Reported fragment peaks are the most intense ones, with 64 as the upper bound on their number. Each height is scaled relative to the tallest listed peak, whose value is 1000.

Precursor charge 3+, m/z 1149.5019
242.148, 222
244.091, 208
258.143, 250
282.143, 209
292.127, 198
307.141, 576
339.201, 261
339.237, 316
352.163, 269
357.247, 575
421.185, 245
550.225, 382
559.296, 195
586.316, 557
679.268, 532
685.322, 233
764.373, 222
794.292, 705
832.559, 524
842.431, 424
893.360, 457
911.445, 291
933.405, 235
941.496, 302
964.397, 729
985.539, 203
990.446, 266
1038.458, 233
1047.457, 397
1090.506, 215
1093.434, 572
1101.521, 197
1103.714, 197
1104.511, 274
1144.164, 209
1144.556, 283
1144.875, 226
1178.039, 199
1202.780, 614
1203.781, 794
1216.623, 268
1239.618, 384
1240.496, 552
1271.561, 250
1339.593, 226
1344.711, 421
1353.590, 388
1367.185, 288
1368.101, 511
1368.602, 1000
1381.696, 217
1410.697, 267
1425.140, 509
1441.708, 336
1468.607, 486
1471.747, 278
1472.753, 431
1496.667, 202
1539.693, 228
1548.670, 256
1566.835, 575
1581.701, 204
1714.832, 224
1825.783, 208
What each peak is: y2+ at 307.141, y4+ at 550.225, y5+ at 679.268, y6+ at 794.292, y7+ at 893.360, y8+ at 964.397, y9+ at 1093.434, y10+ at 1240.496, y11+ at 1353.590, y12+ at 1468.607, y13+ at 1581.701, y23++ at 1339.593, y24++ at 1368.101, b3+ at 352.163, b17++ at 933.405, b19++ at 1047.457, b4-H2O+ at 421.185, b19-H2O++ at 1038.458, internal-GFS at 292.127, y24++ isotope at 1368.602
Peptide candidates: {"FGFSC[Carbamidomethyl]LGGTDSVKHENEIDLFEAVDENEC[Carbamidomethyl]K": 0.90}
Mods: carbamidomethylation on C5 and carbamidomethylation on C29; Calculated mass: 3445.5079 Da; Precursor error: -7.0 ppm; Intensity explained: 39%; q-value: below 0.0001; Source protein: Prostaglandin E synthase 3 (ptges3b, A0A671VPR1); Protein positions: 55-84; Observed mass: 3445.484 Da; Order not fixed by the main ion series: F1-F3, S4-L6, G8-E17, N27-E28, C29-K30

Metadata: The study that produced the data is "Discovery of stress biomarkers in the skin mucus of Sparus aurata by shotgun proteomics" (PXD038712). The sample was prepared from Sparus aurata. Skin mucus diluted, solubilised with DTT/EDTA buffer, cleaned up with a 2D clean-up kit, SP3 preparation, trypsin/LysC digestion; nanoLC C18 (50 cm) on Q Exactive, positive DDA top-10 HCD. Experimental condition: material: skin mucus; treatment: hypoxia. Cleaved with trypsin. Data were collected on Q Exactive.